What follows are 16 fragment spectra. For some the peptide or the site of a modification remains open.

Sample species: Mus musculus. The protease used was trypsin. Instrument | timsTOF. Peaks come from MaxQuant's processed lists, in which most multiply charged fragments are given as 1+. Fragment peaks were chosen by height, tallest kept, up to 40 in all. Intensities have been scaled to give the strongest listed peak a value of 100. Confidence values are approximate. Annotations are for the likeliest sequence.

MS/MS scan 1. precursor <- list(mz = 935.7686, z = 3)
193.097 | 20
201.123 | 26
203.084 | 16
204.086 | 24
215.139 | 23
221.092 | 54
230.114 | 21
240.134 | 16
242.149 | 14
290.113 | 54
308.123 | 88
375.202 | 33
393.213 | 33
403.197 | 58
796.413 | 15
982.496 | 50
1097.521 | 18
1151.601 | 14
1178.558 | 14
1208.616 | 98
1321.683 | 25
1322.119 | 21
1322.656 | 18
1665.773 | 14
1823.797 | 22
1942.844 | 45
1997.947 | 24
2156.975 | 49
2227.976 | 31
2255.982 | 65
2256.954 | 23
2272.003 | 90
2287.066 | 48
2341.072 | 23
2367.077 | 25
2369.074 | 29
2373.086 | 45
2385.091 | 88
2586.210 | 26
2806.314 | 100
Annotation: 796.41 y7, 982.50 y8, 1942.84 y17, 2156.98 y19, 2272.00 y20, 2385.09 y21, 221.09 b2, 308.12 b3, 1823.80 b17, 2367.08 y21-H2O, 290.11 b3-H2O, 403.20 b4-H2O, 2255.98 b20-H2O, 2256.95 b20-NH3, 193.10 a2, 201.12 int(SI), 215.14 int(TI)
Suggested sequence: YGSIIDTIYQASGSTIDWTYSQGIK + a calcium ion in place of two protons (+37.947 Da) (site open)
Conf.: 0.40

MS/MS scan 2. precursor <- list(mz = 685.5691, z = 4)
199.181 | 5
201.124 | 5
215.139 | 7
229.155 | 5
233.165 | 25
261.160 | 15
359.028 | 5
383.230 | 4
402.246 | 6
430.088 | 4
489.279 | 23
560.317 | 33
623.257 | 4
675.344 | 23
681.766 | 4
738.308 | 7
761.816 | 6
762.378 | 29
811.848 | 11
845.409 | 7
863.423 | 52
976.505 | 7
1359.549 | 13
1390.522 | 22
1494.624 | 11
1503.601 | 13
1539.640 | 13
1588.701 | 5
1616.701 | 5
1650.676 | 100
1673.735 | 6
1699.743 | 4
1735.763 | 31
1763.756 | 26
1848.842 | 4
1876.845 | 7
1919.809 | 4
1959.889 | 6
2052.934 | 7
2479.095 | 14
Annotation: 402.25 y3, 489.28 y4, 560.32 y5, 675.34 y6, 762.38 y7, 863.42 y8, 976.51 y9, 2479.10 y21, 261.16 b2, 1359.55 b11, 1650.68 b13, 1763.76 b14, 1876.85 b15, 845.41 y8-H2O, 1959.89 b16-H2O, 233.17 a2, 1735.76 a14, 1848.84 a15, 215.14 int(IT)
Suggested sequence: FLLYTNENPDNYQLITSDASNIR plus a calcium ion in place of two protons (+37.947 Da), site not determined
Conf.: 0.40

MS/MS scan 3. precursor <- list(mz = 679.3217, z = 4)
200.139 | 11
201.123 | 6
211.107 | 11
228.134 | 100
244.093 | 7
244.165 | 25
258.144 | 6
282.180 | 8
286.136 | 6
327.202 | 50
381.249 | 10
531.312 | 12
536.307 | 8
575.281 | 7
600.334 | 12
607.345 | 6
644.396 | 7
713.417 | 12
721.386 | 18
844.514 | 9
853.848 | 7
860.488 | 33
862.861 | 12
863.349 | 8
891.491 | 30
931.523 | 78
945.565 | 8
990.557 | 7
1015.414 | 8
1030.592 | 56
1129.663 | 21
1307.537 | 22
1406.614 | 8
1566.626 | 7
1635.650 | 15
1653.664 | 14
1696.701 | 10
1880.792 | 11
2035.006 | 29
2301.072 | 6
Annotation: 536.31 y4, 607.35 y5, 721.39 y6, 891.49 y8, 990.56 y9, 2301.07 y21, 1307.54 b12, 1406.61 b13, 1566.63 b14, 1653.66 b15, 1880.79 b18, 258.14 y2-H2O, 1635.65 b15-H2O, 228.13 int(AVG)
Suggested sequence: AVENPTATEIQDVC[Carbamidomethyl]SAVGLNAFLEK with a calcium ion in place of two protons (+37.947 Da) (unlocalised)
Conf.: 0.40

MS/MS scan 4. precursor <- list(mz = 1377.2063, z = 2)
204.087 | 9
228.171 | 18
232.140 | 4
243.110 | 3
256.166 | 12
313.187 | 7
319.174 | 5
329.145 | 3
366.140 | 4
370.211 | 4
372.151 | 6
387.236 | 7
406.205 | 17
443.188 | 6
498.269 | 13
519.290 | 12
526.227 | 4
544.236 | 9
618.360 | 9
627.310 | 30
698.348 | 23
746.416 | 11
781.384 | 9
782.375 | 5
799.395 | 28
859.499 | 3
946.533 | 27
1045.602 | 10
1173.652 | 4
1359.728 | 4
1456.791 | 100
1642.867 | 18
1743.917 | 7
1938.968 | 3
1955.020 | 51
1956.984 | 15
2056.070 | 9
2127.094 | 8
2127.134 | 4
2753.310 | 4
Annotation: 232.14 y2, 319.17 y3, 406.21 y4, 519.29 y5, 618.36 y6, 746.42 y7, 859.50 y8, 946.53 y9, 1045.60 y10, 1173.65 y11, 1359.73 y12, 1456.79 y13, 1642.87 y14, 1743.92 y15, 1955.02 y17, 2056.07 y18, 2127.09 y19, 256.17 b2, 313.19 b3, 370.21 b4, 498.27 b5, 627.31 b6, 698.35 b7, 799.40 b8, 781.38 b8-H2O, 782.38 b8-NH3, 228.17 a2, 243.11 int(GGQ), 329.15 int(QEA), 372.15 int(GGQE)
Suggested sequence: [Carbamidomethyl]-VVGGQEATPNTWPWQVSLQVLSSGR
Conf.: 0.75

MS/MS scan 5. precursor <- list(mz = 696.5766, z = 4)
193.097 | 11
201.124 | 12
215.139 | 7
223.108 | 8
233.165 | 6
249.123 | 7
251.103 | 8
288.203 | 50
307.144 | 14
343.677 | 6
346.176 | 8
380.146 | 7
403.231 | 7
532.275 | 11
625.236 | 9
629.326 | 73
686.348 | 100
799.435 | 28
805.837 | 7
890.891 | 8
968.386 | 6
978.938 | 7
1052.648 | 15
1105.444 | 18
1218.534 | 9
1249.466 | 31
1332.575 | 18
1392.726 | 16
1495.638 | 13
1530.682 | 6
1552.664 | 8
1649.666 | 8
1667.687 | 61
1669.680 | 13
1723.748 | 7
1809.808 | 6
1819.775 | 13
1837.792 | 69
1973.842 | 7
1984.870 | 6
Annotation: 288.20 y2, 403.23 y3, 532.28 y4, 629.33 y5, 686.35 y6, 343.68 y6^2, 799.44 y7, 968.39 b7, 1105.44 b8, 1218.53 b9, 1332.58 b10, 1495.64 b11, 1552.66 b12, 1667.69 b13, 890.89 b14^2, 1837.79 b15, 1984.87 b16, 1649.67 b13-H2O, 1819.78 b15-H2O, 193.10 a1, 1809.81 a15
Suggested sequence: [Carbamidomethyl]-YSHDFNFHINYGDLGFLGPEDLR
Conf.: 0.40
Other candidates: YSH[Carbamidomethyl]DFNFHINYGDLGFLGPEDLR (0.20); YSHD[Carbamidomethyl]FNFHINYGDLGFLGPEDLR (0.05)
Same sequence; the site is what is uncertain.

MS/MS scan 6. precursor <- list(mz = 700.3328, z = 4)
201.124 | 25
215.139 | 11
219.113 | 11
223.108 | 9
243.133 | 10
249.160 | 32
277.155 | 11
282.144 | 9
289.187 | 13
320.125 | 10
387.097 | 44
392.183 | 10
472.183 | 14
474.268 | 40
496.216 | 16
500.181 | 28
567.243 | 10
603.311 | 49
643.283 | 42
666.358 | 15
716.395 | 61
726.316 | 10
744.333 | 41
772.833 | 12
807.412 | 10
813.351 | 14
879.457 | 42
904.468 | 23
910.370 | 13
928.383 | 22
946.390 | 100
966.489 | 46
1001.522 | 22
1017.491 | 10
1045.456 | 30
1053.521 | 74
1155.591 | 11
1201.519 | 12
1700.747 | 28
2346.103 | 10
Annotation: 807.41 y6, 904.47 y7, 1001.52 y8, 1155.59 y10, 2346.10 y22, 219.11 b2, 1700.75 b17
Suggested sequence: FAYAPSALEGSPSLDVGPPPFGLEWR and a calcium ion in place of two protons (+37.947 Da), position not fixed by the fragments
Conf.: 0.40

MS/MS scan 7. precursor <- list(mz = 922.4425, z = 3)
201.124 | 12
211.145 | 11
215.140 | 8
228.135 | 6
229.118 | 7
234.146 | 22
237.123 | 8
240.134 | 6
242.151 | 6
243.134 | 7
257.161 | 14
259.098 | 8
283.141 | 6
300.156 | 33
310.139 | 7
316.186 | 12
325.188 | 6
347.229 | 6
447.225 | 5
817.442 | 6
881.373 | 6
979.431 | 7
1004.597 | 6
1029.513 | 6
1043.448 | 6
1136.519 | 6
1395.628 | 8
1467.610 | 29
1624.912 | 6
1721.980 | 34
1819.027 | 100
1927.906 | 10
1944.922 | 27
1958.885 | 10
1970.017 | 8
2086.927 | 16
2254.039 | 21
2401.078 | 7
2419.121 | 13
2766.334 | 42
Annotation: 234.15 y2, 347.23 y3, 1944.92 y17, 1029.51 y18^2, 1467.61 b14, 2419.12 b22, 1927.91 y17-NH3, 2254.04 b21-H2O, 2401.08 b22-H2O, 283.14 int(PGQ), 325.19 int(PVQ)
Suggested sequence: SGSLEFSIPGQPNDFFPVQVSFISK with a calcium ion in place of two protons (+37.947 Da) (unlocalised)
Conf.: 0.40

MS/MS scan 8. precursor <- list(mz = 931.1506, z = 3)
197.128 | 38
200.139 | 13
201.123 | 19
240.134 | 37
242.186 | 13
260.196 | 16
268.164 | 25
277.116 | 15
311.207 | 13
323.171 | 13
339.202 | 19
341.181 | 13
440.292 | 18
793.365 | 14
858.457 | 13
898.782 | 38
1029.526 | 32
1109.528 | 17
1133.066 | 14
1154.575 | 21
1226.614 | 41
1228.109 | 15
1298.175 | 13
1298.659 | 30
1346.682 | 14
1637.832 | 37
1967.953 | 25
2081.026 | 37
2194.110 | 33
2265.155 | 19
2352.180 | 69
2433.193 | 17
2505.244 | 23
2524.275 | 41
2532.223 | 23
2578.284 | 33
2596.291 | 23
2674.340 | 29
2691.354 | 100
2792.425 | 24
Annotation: 260.20 y2, 1967.95 y19, 2081.03 y20, 2194.11 y21, 2265.16 y22, 1133.07 y22^2, 2352.18 y23, 2524.28 y25, 1298.18 y26^2, 1346.68 y27^2, 197.13 b2, 268.16 b3, 339.20 b4, 2532.22 b26, 242.19 y2-H2O, 2578.28 y26-NH3, 2674.34 y27-H2O, 311.21 a4, 240.13 int(PAA), 341.18 int(PAAT)
Suggested sequence: VPAATSAIITNDGIGINPAQTAGNVFLK + a potassium ion in place of a proton (+37.956 Da) (site open)
Conf.: 0.40

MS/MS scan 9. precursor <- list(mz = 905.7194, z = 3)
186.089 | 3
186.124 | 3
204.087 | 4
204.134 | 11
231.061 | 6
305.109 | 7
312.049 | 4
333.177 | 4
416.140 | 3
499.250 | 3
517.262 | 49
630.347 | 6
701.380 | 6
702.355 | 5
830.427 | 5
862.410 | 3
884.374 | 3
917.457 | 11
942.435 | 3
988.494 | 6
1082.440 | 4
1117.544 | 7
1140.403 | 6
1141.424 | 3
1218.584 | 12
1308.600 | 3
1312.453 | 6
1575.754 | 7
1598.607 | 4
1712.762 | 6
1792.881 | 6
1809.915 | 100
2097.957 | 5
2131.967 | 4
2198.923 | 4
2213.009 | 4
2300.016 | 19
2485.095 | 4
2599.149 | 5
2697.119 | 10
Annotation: 204.13 y2, 333.18 y3, 517.26 y5, 630.35 y6, 701.38 y7, 830.43 y8, 917.46 y9, 988.49 y10, 1117.54 y11, 1218.58 y12, 702.36 y14^2, 1575.75 y16, 1712.76 y17, 2097.96 y21, 2300.02 y23, 2485.10 y25, 231.06 b2, 416.14 b4, 1140.40 b11, 1312.45 b13, 1598.61 b16, 186.12 y2-H2O, 499.25 y5-H2O, 186.09 int(GQ)
Suggested sequence: DDGQSDSQAVDGDGKTEASEALPSEGK with a sodium ion in place of a proton (+21.982 Da) (unlocalised)
Conf.: 0.90

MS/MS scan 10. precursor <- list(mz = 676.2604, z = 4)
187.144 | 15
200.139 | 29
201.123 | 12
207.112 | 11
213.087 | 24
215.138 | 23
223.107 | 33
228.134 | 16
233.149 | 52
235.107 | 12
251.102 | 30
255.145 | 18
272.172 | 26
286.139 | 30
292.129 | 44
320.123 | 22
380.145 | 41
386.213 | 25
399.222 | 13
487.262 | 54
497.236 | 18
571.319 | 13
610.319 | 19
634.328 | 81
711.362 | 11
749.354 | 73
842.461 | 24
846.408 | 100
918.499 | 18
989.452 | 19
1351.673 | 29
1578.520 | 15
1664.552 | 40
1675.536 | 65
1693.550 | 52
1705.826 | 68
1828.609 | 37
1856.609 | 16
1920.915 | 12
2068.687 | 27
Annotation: 272.17 y2, 386.21 y3, 487.26 y4, 634.33 y5, 749.35 y6, 846.41 y7, 1693.55 b15, 1856.61 b16, 2068.69 b18, 255.15 y2-NH3, 1675.54 b15-H2O, 1828.61 a16, 213.09 int(PD), 223.11 int(SY-CO), 251.10 int(SY)
Suggested sequence: DGSDYEGWC[Carbamidomethyl]WPGSASYPDFTNPR plus a calcium ion in place of two protons (+37.947 Da), site not determined
Conf.: 0.40

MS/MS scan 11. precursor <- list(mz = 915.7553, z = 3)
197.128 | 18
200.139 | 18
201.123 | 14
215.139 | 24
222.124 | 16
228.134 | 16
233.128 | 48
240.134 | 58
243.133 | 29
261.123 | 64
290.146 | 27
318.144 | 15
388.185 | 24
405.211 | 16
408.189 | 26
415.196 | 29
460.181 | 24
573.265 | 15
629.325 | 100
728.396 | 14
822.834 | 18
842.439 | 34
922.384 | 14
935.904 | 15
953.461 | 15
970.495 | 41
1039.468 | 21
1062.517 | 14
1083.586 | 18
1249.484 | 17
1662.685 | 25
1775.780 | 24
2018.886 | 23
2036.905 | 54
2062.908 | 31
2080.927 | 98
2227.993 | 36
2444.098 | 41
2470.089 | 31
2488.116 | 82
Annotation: 290.15 y2, 629.33 y5, 728.40 y6, 842.44 y7, 970.50 y8, 1083.59 y9, 935.90 y15^2, 2080.93 y17, 2227.99 y18, 2488.12 y20, 1662.69 b13, 1775.78 b14, 953.46 y8-NH3, 2062.91 y17-H2O, 2470.09 y20-H2O, 240.13 b2-H2O, 822.83 b13-H2O^2, 197.13 int(VP), 215.14 int(LE-CO), 233.13 int(PY-CO), 243.13 int(LE), 261.12 int(PY), 408.19 int(PYF)
Suggested sequence: EKPYFPIPEDC[Carbamidomethyl]TFIQNVPLEDR with a calcium ion in place of two protons (+37.947 Da); the site is not settled
Conf.: 0.40

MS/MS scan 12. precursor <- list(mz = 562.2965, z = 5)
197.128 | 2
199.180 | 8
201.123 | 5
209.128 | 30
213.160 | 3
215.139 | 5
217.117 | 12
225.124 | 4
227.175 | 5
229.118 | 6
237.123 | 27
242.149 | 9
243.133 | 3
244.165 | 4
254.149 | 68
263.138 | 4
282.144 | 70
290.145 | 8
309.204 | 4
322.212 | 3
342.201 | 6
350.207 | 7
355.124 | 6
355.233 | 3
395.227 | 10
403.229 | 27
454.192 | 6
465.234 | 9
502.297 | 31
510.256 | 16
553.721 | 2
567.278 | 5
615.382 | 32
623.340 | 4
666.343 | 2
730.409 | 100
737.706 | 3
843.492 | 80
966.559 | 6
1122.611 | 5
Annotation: no ion series assigned
Suggested sequence: no confident match

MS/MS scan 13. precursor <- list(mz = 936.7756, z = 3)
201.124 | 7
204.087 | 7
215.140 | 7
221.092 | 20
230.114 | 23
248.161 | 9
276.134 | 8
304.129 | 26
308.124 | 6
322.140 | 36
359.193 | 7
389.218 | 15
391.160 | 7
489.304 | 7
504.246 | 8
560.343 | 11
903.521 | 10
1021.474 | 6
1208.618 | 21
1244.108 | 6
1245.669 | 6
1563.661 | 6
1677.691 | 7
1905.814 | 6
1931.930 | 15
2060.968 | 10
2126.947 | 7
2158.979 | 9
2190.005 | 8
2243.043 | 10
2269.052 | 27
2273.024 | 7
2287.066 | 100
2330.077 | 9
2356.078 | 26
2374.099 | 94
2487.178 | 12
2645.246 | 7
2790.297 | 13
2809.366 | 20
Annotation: 248.16 y2, 489.30 y4, 560.34 y5, 903.52 y8, 1245.67 y11, 2060.97 y18, 2190.01 y19, 2287.07 y20, 2374.10 y21, 2487.18 y22, 1244.11 y22^2, 2645.25 y24, 221.09 b2, 322.14 b3, 1563.66 b14, 1677.69 b15, 1905.81 b17, 359.19 y3-NH3, 2269.05 y20-H2O, 2356.08 y21-H2O, 304.13 b3-H2O, 504.25 b5-H2O, 201.12 int(IS), 215.14 int(TI), 230.11 int(QT)
Suggested sequence: YGTISPEEGVSYLENLDETIALQTK with a calcium ion in place of two protons (+37.947 Da) (unlocalised)
Conf.: 0.90

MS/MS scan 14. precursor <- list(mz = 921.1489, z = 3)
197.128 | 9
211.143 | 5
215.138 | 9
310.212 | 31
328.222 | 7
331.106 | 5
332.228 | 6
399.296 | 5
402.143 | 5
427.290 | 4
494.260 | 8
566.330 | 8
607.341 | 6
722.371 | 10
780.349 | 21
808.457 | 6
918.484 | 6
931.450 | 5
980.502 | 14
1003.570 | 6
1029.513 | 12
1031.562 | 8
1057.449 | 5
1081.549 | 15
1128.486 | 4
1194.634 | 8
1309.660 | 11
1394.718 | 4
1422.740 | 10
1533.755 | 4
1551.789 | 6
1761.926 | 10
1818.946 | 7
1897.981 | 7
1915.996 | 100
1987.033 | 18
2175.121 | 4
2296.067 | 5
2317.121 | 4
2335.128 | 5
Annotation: 332.23 y2, 566.33 y4, 808.46 y6, 980.50 y8, 1081.55 y9, 1194.63 y10, 1309.66 y11, 1422.74 y12, 1551.79 y13, 1761.93 y15, 1818.95 y16, 1916.00 y17, 1987.03 y18, 2175.12 y20, 2335.13 y21, 215.14 b2, 328.22 b3, 427.29 b4, 1897.98 y17-H2O, 2317.12 y21-H2O, 197.13 b2-H2O, 310.21 b3-H2O, 399.30 a4, 211.14 int(PL), 494.26 int(PGPLE), 607.34 int(PGPLEL)
Suggested sequence: LTLVC[Carbamidomethyl]STAPGPLELDLTGDLESFK[Carbamidomethyl]K
Conf.: 0.70

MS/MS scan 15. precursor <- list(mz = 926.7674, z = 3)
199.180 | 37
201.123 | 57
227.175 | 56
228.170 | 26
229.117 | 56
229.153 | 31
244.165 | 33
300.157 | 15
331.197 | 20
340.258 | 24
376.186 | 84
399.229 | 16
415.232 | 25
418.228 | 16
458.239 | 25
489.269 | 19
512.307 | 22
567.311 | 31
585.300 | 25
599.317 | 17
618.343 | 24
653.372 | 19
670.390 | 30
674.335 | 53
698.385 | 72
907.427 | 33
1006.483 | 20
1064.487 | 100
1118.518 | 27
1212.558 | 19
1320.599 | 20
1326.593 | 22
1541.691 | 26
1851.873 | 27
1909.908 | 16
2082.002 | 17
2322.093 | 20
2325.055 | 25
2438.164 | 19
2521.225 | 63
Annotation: 244.17 y2, 331.20 y3, 418.23 y4, 618.34 y6, 1212.56 y11, 1326.59 y12, 1541.69 y14, 229.12 b2, 376.19 b3, 489.27 b4, 599.32 b5-H2O, 201.12 a2
Suggested sequence: DLFLQGAYDTISQNFGTC[Carbamidomethyl]Q[Deamidated]SLSSPK
Conf.: 0.55
Other candidates: DLFLQGAYDTISQN[Deamidated]FGTC[Carbamidomethyl]QSLSSPK (0.25)
Same sequence; the site is what is uncertain.

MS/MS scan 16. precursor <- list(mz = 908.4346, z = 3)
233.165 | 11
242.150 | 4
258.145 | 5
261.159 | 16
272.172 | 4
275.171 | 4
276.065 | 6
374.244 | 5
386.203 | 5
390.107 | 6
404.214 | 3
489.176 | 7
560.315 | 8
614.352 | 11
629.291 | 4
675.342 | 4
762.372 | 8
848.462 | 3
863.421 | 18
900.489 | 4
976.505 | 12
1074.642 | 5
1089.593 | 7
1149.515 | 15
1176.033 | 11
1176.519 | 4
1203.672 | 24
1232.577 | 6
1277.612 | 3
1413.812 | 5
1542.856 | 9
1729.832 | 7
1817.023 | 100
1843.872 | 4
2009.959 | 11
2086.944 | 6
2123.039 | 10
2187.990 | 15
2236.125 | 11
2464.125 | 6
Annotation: 560.32 y5, 675.34 y6, 762.37 y7, 863.42 y8, 976.51 y9, 1089.59 y10, 261.16 b2, 374.24 b3, 233.17 a2, 386.20 int(ASNI)
Suggested sequence: FLLYTNENPDNYQLITSDASNIR plus a sodium ion in place of a proton (+21.982 Da), site not determined
Conf.: 0.40